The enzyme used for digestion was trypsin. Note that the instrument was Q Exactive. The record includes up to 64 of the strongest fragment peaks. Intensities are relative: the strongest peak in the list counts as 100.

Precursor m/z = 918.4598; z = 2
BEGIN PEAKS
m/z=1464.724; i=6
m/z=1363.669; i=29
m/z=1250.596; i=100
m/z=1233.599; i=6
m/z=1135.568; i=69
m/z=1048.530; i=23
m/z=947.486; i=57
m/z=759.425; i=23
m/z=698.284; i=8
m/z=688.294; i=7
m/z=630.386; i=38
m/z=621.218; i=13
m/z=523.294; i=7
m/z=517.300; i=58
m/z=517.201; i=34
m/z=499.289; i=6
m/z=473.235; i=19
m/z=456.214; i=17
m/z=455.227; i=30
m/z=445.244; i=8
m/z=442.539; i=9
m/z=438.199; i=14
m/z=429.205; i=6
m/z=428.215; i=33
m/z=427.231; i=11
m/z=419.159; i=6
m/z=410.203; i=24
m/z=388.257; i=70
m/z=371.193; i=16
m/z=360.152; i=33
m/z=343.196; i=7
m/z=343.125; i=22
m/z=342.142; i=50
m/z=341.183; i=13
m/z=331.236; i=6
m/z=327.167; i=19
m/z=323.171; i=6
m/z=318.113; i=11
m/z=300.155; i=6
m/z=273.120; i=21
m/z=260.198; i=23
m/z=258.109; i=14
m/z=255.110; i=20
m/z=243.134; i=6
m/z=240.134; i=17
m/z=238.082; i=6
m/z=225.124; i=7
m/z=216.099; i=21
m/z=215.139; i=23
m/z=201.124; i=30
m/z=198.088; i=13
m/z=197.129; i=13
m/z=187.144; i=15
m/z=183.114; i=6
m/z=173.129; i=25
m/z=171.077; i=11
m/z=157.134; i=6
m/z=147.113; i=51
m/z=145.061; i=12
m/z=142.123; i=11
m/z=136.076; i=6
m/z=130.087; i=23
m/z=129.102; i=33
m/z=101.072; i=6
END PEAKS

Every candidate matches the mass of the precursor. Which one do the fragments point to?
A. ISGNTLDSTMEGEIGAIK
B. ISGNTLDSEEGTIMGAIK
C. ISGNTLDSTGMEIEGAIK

C; ISGNTLDSTGMEIEGAIK.

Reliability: very strong, 99%
Matched peaks: y1 (147.113) | y2 (260.198) | y3 (331.236) | y4 (388.257) | y5 (517.300) | y6 (630.386) | y7 (759.425) | y9 (947.486) | y10 (1048.530) | y11 (1135.568) | y12 (1250.596) | y13 (1363.669) | y14 (1464.724) | b2 (201.124) | b5 (473.235) | y1-H2O (129.102) | y1-NH3 (130.087) | y5-H2O (499.289) | b2-H2O (183.114) | b3-H2O (240.134) | b5-H2O (455.227) | b5-NH3 (456.214) | a2 (173.129) | a5 (445.244) | internal SG (145.061) | internal TL-CO (187.144) | internal TL-H2O (197.129) | internal NT-H2O (198.088) | internal TL (215.139) | internal NT (216.099) | internal EI-H2O (225.124) | internal EI (243.134) | internal GNT-H2O (255.110) | internal EGA (258.109) | internal GNT (273.120) | internal IEG (300.155) | internal GME (318.113) | internal SGNT (360.152) | internal IEGA (371.193) | internal TGME (419.159)